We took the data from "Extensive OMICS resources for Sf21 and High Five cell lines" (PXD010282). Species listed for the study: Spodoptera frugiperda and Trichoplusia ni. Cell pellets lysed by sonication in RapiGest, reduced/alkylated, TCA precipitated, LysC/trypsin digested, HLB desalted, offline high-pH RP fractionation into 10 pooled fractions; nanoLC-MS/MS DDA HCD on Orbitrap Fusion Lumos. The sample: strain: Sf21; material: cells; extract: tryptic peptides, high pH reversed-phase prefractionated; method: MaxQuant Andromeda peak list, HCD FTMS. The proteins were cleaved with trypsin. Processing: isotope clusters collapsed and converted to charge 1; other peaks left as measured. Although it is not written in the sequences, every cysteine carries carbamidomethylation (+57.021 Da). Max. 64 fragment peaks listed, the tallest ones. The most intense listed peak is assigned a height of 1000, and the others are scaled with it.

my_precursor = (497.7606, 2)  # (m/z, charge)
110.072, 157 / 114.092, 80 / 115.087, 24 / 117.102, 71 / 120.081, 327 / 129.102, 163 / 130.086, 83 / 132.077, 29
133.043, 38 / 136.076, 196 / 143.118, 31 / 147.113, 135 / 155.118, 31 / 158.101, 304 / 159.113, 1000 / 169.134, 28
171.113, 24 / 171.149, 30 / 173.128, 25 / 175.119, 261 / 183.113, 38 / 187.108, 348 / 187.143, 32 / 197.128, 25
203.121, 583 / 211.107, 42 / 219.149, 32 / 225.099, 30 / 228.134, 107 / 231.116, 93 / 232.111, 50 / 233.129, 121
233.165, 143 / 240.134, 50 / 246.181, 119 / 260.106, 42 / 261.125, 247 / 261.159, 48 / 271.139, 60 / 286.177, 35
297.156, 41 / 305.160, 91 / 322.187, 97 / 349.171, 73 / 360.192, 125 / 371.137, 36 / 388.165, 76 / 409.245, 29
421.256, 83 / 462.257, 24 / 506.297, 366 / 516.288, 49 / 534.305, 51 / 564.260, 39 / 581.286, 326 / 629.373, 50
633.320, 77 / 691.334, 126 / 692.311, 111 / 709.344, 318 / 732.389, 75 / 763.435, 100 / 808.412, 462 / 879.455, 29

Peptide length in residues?
8 amino acid residues.

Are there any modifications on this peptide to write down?
Modifications to report: none.

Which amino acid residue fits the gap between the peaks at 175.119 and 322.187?
The distance between the peaks is 147.068, which fits the residue mass of phenylalanine (F), 147.068.

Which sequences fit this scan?
SVVQCVFR
ID confidence: confident

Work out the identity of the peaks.
y1 +R 175.119 | y2 +F 322.187 | y3 +V 421.256 | y4 +C 581.286 | y5 +Q 709.344 | y6 +V 808.412 | b2 +SV 187.108 | b3 +V 286.177 | y2-NH3 305.160 | y4-NH3 564.260 | a2 159.113 | internal VQ 228.134 | internal CV-CO 232.111 | internal CV 260.106 | internal VQC 388.165 | imm(F) 120.081 | imm(C(cam)) 133.043

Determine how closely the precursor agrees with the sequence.
The expected m/z is 497.7606, making the error +0.1 ppm.

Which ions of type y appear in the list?
y1, y2, y3, y4, y5 and y6.